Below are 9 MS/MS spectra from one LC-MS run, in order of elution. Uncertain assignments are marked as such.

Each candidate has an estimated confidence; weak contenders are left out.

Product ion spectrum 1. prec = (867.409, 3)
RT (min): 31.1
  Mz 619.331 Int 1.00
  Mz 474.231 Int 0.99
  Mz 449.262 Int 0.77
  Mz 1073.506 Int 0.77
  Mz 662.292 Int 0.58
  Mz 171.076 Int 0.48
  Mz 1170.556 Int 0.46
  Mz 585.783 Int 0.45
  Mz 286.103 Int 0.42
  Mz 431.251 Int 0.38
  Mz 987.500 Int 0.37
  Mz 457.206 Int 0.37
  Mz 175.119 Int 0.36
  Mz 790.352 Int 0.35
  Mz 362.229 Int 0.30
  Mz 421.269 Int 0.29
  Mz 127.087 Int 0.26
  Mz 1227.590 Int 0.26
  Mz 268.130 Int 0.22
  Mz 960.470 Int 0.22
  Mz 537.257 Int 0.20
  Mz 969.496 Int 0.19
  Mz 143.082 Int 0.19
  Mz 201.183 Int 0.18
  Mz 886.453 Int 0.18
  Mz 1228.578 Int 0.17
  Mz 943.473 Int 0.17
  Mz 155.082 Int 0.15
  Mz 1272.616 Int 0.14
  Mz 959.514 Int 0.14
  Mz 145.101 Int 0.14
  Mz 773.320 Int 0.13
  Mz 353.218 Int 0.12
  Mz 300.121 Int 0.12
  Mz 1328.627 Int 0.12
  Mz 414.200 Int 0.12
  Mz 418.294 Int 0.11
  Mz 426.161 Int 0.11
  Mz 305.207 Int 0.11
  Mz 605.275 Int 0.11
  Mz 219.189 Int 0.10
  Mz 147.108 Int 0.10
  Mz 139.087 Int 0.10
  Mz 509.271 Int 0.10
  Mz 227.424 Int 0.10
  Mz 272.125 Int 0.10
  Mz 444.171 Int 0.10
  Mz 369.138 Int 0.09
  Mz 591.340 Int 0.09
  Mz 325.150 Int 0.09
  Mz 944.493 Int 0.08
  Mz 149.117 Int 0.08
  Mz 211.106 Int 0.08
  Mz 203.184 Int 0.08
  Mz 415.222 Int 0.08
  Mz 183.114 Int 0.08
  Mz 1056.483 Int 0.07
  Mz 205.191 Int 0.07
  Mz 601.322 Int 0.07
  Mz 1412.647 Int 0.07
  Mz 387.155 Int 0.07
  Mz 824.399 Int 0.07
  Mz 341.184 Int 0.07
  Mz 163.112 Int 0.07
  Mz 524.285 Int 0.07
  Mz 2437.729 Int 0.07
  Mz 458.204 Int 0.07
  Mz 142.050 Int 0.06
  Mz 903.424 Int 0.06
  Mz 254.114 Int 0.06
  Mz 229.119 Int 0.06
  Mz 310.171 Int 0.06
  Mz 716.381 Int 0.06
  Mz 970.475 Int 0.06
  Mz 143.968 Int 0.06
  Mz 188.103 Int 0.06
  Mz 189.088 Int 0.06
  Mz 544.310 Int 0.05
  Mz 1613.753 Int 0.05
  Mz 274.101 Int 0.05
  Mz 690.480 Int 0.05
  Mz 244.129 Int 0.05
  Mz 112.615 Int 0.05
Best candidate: (itraq8)-GSP(ox)GPP(ox)GTP(ox)GDTGPP(ox)GLQGMP(ox)GER
Assignment confidence: likely
Other candidates: none in contention
Peaks accounted for:
b4: 619.331
y4: 474.231
b2: 449.262
y10: 1073.506
y6: 662.292
internal P(ox)G: 171.076
y11: 1170.556
y11(2+): 585.783
internal P(ox)GD: 286.103
b2-H2O: 431.251
b8: 987.500
y4-NH3: 457.206
y1: 175.119
y7: 790.352
b1: 362.229
a2: 421.269
internal GP-CO: 127.087
y12: 1227.590
internal P(ox)GP: 268.130
y9: 960.470
y10(2+): 537.257
b8-H2O: 969.496
internal P(ox)G-CO: 143.082
b7: 886.453
internal GP: 155.082
b11: 1272.616
a8: 959.514
y7-NH3: 773.320
internal P(ox)GE: 300.121
y13: 1328.627
y5: 605.275
internal PP(ox)GLQ: 509.271
internal P(ox)GT: 272.125
internal P(ox)GDTG: 444.171
a4: 591.340
internal GPP(ox)G: 325.150
internal PP(ox): 211.106
internal PP(ox)-CO: 183.114
y10-NH3: 1056.483
b4-H2O: 601.322
b13-H2O: 1412.647
y8: 903.424
internal P(ox)GT-H2O: 254.114
b5: 716.381
b3-H2O: 544.310
y16: 1613.753
internal GDT: 274.101

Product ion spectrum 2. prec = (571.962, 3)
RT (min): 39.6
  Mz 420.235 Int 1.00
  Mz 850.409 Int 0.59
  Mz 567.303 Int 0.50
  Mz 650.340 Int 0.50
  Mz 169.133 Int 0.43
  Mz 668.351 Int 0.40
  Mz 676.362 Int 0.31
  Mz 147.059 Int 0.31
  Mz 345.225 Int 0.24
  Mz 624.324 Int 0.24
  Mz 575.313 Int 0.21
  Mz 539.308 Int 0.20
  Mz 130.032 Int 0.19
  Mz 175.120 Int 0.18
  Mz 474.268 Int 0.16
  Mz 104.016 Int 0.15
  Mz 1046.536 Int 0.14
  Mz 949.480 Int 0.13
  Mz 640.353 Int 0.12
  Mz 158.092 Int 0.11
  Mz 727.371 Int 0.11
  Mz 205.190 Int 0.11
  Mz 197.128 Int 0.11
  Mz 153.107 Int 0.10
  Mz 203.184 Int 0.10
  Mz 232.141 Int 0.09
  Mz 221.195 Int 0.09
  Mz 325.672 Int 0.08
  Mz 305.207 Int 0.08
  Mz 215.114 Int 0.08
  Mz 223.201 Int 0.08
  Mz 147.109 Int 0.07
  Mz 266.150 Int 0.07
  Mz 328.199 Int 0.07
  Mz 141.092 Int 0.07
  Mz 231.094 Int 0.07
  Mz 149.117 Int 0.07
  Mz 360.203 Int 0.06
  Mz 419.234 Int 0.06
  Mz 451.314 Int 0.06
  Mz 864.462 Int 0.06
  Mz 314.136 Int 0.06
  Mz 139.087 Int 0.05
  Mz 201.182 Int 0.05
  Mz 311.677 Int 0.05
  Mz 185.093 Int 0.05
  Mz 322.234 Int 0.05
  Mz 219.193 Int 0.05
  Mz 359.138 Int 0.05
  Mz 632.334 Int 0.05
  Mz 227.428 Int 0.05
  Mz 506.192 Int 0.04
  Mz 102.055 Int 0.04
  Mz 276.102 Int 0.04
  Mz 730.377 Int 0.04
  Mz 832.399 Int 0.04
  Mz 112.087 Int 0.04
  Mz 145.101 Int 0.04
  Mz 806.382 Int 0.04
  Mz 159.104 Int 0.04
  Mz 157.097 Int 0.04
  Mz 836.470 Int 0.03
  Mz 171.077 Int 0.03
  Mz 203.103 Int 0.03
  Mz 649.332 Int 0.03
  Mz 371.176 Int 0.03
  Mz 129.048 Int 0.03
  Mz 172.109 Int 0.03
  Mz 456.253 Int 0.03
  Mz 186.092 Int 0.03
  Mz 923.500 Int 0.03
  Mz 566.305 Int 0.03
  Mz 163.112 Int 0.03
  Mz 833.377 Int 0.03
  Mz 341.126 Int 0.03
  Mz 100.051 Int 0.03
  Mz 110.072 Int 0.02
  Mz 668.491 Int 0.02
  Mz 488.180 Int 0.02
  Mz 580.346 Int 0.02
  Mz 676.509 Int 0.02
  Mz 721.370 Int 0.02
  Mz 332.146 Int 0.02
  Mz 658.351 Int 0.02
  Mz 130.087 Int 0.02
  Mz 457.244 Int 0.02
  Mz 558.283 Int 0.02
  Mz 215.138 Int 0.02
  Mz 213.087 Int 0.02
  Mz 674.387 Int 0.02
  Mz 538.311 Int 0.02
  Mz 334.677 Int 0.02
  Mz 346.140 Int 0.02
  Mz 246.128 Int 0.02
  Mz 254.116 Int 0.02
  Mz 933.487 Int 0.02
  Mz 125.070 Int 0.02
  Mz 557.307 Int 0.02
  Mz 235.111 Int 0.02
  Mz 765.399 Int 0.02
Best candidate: (itraq8)-DFTPVC(pam)TTELGR
Assignment confidence: probable
Other candidates: none in contention
Calculated mass: 1712.8710 Da | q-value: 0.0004
Peaks accounted for:
b1: 420.235
y7: 850.409
b2: 567.303
b3-H2O: 650.340
internal PV-CO: 169.133
b3: 668.351
y6: 676.362
y3: 345.225
y5: 575.313
a2: 539.308
y1: 175.120
y4: 474.268
y9: 1046.536
y8: 949.480
a3: 640.353
y1-NH3: 158.092
internal PV: 197.128
y2: 232.141
y2-NH3: 215.114
y3-NH3: 328.199
b5: 864.462
internal TTE-H2O: 314.136
internal TT-H2O: 185.093
internal C(pam)TTE: 506.192
immonium E: 102.055
internal C(pam)T: 276.102
y7-H2O: 832.399
immonium R-NH3: 112.087
internal TT: 203.103
internal PVC(pam): 371.176
y4-H2O: 456.253
y7-NH3: 833.377
internal TTE: 332.146
y6-H2O: 658.351
y4-NH3: 457.244
y5-NH3: 558.283
y5-H2O: 557.307
b4: 765.399

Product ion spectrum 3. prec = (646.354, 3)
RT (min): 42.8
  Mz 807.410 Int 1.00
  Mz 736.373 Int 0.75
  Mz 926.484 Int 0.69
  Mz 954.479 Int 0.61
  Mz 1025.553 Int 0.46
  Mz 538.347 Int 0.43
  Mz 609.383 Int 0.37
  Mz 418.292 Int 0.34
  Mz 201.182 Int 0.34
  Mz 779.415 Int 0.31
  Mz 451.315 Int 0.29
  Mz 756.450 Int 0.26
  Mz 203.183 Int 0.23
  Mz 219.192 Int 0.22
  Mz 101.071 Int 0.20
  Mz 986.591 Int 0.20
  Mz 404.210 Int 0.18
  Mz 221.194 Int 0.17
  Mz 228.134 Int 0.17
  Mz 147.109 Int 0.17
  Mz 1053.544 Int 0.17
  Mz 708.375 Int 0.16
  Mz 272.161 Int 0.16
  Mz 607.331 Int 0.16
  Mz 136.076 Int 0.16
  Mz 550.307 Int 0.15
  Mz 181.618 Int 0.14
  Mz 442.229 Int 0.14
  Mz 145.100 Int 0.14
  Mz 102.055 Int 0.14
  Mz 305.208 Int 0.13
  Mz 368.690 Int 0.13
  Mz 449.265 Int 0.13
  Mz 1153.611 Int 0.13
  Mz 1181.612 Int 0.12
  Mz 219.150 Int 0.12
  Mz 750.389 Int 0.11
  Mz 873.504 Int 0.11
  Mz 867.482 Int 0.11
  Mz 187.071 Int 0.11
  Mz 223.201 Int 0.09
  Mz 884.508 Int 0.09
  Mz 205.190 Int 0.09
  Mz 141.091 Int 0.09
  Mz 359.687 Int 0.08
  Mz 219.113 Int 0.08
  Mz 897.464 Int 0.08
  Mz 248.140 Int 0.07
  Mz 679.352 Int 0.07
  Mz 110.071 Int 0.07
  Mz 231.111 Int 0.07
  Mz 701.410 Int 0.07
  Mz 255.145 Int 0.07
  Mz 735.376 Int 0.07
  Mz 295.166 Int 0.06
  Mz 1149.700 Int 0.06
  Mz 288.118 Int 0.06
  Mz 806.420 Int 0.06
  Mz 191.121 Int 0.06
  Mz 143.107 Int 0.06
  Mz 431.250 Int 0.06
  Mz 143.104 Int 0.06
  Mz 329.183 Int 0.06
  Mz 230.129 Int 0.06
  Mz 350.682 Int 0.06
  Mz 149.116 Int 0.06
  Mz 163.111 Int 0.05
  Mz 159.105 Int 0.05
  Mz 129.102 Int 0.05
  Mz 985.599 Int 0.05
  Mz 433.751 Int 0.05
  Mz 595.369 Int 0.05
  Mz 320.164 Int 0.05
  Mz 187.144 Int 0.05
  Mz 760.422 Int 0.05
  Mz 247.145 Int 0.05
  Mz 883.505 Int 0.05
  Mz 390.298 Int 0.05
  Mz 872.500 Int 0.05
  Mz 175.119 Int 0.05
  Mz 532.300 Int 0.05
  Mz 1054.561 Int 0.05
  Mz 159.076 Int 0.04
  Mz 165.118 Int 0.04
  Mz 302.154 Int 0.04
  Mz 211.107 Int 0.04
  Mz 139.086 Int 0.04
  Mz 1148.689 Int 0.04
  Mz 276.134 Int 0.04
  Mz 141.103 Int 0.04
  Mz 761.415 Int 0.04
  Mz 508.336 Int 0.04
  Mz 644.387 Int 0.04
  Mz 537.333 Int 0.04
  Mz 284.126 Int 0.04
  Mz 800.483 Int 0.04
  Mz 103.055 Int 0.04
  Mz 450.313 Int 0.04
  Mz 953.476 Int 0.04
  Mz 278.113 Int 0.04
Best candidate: no reliable match

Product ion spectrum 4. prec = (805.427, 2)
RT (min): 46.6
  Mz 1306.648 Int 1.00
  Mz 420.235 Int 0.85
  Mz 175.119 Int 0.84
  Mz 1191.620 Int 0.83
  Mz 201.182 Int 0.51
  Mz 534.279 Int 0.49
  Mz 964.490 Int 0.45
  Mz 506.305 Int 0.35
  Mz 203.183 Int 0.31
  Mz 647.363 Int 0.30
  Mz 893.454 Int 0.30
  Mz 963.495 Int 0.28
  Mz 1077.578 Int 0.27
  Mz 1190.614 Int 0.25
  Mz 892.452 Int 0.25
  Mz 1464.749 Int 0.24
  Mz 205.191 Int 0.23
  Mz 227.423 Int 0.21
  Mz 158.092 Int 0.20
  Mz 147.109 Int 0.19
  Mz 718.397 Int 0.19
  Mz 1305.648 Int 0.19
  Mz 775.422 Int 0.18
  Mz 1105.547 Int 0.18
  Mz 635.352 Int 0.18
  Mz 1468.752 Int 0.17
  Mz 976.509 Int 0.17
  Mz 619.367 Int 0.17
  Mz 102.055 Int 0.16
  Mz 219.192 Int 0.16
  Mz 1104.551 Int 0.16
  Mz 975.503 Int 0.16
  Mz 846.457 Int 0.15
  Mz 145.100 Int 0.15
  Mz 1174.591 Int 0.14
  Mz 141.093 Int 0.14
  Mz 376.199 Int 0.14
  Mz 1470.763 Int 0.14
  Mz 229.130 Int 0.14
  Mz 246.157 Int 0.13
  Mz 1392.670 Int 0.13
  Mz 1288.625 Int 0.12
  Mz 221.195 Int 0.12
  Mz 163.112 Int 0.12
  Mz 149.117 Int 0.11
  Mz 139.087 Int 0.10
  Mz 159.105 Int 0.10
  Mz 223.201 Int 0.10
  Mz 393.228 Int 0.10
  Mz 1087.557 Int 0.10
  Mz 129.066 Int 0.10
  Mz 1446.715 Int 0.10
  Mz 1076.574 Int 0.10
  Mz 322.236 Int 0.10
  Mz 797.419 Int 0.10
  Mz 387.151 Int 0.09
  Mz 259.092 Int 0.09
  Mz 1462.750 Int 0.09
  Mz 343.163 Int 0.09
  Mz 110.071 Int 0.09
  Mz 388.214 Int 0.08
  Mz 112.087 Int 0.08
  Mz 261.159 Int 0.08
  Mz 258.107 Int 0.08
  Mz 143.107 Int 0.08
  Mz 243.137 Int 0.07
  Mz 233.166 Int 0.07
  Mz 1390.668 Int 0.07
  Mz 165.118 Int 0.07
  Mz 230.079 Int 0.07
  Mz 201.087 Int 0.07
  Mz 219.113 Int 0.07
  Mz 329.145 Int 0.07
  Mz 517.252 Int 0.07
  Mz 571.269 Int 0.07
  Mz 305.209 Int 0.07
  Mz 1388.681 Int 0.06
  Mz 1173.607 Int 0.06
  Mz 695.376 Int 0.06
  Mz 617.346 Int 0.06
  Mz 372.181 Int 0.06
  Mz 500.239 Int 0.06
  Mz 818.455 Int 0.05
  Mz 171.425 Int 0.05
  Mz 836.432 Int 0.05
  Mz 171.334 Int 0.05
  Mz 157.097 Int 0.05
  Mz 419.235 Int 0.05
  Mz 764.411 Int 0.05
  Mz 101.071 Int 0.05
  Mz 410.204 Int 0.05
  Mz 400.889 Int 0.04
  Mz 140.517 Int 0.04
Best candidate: (itraq8)-N(deam)NLAGAEELFAR
Assignment confidence: confident
Other candidates: none in contention
Calculated mass: 1608.8414 Da | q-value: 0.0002
Peaks accounted for:
b1: 420.235
y1: 175.119
b2: 534.279
y4: 506.305
b3: 647.363
y9: 963.495
y11: 1190.614
y8: 892.452
y1-NH3: 158.092
b4: 718.397
b5: 775.422
b8 iso1: 1105.547
y5: 635.352
b7 iso1: 976.509
a3: 619.367
immonium E: 102.055
b8: 1104.551
b7: 975.503
b6: 846.457
y3-NH3: 376.199
y2-NH3: 229.130
y2: 246.157
y3: 393.228
y10: 1076.574
internal GAEE: 387.151
immonium R-NH3: 112.087
internal GAE: 258.107
internal AGAE: 329.145
b2-NH3: 517.252
tag ion: 305.209
y11-NH3: 1173.607
y5-H2O: 617.346

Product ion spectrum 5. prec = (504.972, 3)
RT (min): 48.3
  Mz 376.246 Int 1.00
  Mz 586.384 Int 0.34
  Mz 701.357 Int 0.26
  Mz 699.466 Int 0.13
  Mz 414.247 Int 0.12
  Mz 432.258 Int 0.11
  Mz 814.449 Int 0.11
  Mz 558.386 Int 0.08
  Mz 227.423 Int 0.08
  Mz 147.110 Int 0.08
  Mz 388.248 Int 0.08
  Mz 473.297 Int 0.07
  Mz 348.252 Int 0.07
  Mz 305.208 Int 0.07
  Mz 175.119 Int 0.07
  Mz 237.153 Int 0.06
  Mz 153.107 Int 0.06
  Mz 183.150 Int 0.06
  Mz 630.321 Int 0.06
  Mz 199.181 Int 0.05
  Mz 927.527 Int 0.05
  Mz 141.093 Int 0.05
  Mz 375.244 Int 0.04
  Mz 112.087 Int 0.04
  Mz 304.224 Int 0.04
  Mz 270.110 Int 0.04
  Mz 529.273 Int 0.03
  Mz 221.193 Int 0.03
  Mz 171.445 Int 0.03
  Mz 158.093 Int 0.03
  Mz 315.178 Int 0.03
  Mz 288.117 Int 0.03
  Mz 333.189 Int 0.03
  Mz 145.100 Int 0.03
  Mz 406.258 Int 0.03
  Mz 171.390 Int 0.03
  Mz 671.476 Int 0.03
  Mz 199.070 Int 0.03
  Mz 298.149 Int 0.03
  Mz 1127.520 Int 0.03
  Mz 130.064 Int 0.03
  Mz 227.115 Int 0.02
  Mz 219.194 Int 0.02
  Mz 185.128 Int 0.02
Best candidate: not identified

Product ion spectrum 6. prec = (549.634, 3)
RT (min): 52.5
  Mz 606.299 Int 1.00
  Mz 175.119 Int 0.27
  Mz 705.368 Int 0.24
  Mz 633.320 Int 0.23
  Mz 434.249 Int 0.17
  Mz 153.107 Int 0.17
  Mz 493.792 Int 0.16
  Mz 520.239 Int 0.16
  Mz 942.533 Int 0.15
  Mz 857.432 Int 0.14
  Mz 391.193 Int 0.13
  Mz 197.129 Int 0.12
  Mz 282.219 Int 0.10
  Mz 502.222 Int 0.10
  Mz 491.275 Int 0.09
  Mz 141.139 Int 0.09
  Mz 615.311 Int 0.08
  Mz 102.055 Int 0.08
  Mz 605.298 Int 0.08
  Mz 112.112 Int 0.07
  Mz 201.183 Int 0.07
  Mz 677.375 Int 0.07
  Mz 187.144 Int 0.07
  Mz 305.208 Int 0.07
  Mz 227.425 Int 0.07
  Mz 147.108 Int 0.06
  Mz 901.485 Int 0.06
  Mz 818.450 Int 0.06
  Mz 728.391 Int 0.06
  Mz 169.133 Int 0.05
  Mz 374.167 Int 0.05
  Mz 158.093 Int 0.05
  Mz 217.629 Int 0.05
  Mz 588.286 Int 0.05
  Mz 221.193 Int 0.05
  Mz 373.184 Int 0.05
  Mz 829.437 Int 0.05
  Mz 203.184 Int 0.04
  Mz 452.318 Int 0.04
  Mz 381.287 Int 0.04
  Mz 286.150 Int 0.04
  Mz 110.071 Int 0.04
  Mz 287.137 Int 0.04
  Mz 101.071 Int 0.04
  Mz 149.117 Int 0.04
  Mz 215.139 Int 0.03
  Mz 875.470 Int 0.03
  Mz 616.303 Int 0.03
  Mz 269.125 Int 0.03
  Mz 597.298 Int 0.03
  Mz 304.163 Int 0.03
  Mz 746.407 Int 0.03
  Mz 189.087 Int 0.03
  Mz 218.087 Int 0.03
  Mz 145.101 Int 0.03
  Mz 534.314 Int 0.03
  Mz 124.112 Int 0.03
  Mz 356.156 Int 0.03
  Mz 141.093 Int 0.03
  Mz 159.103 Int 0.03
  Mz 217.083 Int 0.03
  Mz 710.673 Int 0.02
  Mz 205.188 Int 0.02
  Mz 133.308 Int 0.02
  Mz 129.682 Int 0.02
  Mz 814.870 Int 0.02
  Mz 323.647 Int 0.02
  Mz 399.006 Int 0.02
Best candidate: (itraq8)-EGDVLT(-h2o)LLESER
Assignment confidence: likely
Other candidates: none in contention
Peaks accounted for:
b3: 606.299
y1: 175.119
b4: 705.368
y5: 633.320
b1: 434.249
y4: 520.239
y8: 942.533
y3: 391.193
internal LT(-h2o): 197.129
y4-H2O: 502.222
b2: 491.275
y5-H2O: 615.311
immonium E: 102.055
a4: 677.375
b6: 901.485
b5: 818.450
y6-H2O: 728.391
internal LT(-h2o)-CO: 169.133
y3-NH3: 374.167
y1-NH3: 158.093
b3-H2O: 588.286
y3-H2O: 373.184
y7: 829.437
y2-H2O: 286.150
y2-NH3: 287.137
y5-NH3: 616.303
y2: 304.163
y6: 746.407
internal ES-CO: 189.087
internal ES: 217.083

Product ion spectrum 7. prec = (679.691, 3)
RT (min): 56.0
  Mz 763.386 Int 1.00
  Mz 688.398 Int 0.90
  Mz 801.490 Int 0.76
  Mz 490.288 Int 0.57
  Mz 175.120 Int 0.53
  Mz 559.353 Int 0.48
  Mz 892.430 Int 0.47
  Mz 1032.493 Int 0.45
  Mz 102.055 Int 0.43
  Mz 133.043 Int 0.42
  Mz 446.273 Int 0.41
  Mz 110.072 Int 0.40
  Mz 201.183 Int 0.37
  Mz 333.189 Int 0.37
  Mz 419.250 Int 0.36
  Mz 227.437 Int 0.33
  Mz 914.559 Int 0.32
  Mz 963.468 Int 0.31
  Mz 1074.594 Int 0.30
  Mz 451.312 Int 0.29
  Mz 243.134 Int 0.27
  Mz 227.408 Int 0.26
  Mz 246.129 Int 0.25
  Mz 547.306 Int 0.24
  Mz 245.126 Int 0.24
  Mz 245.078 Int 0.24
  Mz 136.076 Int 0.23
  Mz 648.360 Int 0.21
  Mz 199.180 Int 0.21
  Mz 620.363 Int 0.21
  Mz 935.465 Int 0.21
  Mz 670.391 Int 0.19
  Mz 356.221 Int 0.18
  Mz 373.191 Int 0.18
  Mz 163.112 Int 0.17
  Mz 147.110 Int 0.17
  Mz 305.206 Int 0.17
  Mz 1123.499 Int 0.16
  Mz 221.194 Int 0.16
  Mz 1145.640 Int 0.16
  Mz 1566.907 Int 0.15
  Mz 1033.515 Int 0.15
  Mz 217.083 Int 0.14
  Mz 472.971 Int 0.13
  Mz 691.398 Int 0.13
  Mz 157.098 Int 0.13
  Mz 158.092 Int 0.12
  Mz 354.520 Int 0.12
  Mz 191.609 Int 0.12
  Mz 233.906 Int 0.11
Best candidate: no reliable match

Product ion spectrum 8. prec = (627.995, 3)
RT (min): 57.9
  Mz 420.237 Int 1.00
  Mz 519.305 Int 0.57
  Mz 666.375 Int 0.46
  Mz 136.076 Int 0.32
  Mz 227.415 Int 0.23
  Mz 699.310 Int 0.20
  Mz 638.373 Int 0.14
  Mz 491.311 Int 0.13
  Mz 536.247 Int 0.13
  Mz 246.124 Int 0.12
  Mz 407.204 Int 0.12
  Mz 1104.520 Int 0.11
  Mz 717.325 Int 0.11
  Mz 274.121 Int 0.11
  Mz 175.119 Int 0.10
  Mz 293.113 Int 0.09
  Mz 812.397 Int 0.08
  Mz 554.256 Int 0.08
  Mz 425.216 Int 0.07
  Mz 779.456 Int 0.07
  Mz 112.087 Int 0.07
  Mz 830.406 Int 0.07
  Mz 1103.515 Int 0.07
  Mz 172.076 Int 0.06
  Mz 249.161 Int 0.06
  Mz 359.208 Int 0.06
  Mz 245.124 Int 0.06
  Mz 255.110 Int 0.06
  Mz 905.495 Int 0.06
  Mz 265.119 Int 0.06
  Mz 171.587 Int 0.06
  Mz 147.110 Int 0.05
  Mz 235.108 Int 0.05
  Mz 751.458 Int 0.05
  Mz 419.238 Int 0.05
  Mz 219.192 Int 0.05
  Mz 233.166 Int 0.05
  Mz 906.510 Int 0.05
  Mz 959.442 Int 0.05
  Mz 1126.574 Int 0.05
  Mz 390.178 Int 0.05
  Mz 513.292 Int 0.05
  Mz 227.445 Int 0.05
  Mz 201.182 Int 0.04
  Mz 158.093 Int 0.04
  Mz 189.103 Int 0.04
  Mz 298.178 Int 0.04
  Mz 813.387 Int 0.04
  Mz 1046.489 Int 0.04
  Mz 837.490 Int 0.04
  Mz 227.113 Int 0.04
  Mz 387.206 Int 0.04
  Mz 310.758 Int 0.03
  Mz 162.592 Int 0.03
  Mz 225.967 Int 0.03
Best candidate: (itraq8)-DVFLGSFLYEYS(-h2o)R
Assignment confidence: possible
Other candidates: (itraq8)-DVFLGS(-h2o)FLYEYSR [unlikely]
Positional isomers that this scan does not fully resolve.
Peaks accounted for, assuming the first:
b1: 420.237
b2: 519.305
b3: 666.375
immonium Y: 136.076
y5: 699.310
a3: 638.373
a2: 491.311
y4: 536.247
y3: 407.204
y1: 175.119
internal YE: 293.113
y6: 812.397
b4: 779.456
immonium R-NH3: 112.087
y9: 1103.515
b6-H2O: 905.495
internal YE-CO: 265.119
internal SF: 235.108
y3-NH3: 390.178
y1-NH3: 158.093
y8: 1046.489
y2-NH3: 227.113

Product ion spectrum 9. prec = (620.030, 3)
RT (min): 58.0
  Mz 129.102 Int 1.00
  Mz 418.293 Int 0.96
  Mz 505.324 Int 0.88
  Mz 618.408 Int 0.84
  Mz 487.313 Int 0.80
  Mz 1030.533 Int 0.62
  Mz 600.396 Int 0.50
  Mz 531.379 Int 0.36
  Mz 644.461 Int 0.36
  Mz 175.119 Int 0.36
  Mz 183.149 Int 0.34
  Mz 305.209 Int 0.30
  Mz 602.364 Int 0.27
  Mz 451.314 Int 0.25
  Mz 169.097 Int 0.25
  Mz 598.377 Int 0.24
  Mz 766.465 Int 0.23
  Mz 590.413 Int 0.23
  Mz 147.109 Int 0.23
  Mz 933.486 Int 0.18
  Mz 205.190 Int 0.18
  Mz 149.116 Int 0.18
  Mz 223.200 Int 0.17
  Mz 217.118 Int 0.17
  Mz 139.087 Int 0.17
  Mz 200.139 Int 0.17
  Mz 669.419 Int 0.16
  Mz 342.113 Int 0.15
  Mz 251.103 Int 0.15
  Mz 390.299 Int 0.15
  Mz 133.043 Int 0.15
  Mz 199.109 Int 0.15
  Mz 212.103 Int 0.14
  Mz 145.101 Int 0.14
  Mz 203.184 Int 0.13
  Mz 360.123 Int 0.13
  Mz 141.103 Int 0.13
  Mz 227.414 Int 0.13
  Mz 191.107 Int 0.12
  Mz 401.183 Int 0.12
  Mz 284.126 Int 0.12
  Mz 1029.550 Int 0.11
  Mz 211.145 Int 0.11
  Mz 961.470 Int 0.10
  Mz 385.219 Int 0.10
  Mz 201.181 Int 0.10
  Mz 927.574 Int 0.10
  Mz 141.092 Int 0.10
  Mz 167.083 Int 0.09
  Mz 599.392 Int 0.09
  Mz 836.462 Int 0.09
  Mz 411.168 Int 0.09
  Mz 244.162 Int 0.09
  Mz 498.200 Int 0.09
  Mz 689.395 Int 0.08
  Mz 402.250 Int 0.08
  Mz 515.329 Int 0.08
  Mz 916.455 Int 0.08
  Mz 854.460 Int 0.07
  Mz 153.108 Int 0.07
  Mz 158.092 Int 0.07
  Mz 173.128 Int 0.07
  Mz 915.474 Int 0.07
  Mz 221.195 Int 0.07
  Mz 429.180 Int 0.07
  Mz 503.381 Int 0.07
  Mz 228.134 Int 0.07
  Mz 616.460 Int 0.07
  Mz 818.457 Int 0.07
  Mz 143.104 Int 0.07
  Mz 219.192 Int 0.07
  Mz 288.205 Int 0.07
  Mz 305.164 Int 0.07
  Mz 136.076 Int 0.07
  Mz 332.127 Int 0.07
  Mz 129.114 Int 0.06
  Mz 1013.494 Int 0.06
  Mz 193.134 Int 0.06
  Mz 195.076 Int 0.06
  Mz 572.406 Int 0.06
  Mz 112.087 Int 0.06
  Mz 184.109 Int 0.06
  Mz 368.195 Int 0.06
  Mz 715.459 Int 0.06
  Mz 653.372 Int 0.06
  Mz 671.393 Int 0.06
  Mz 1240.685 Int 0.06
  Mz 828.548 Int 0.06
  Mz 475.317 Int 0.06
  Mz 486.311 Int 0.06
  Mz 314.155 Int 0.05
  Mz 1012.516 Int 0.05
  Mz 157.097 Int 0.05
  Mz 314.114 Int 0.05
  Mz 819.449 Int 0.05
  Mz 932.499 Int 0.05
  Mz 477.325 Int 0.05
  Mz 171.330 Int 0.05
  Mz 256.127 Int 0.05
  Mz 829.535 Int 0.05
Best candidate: (itraq8)-ISLPLPN(-nh3)FSSLNLR
Assignment confidence: likely
Other candidates: none in contention
Peaks accounted for:
b1: 418.293
b2: 505.324
b3: 618.408
b2-H2O: 487.313
y9: 1030.533
b3-H2O: 600.396
y1: 175.119
internal LP-CO: 183.149
y5: 602.364
a3: 590.413
y8: 933.486
internal LN-CO: 200.139
a1: 390.299
internal LP: 211.145
y3-NH3: 385.219
internal PN(-nh3)-CO: 167.083
y7: 836.462
y6: 689.395
y3: 402.250
y4: 515.329
y8-NH3: 916.455
y1-NH3: 158.092
y8-H2O: 915.474
internal PN(-nh3)FS: 429.180
internal LN: 228.134
y7-H2O: 818.457
y2: 288.205
internal N(-nh3)FS: 332.127
immonium R: 129.114
y9-NH3: 1013.494
internal PN(-nh3): 195.076
immonium R-NH3: 112.087
b4: 715.459
y6-H2O: 671.393
y11: 1240.685
b5: 828.548
y9-H2O: 1012.516
internal N(-nh3)FS-H2O: 314.114
y7-NH3: 819.449
a2: 477.325

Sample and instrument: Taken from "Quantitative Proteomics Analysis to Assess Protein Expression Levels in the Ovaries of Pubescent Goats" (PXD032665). The specimen is from Capra hircus. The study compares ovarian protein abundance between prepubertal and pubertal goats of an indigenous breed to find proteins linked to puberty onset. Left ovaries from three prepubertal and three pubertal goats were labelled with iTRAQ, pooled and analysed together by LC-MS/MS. Proteolytic enzyme: trypsin. The spectra were recorded on Q Exactive HF.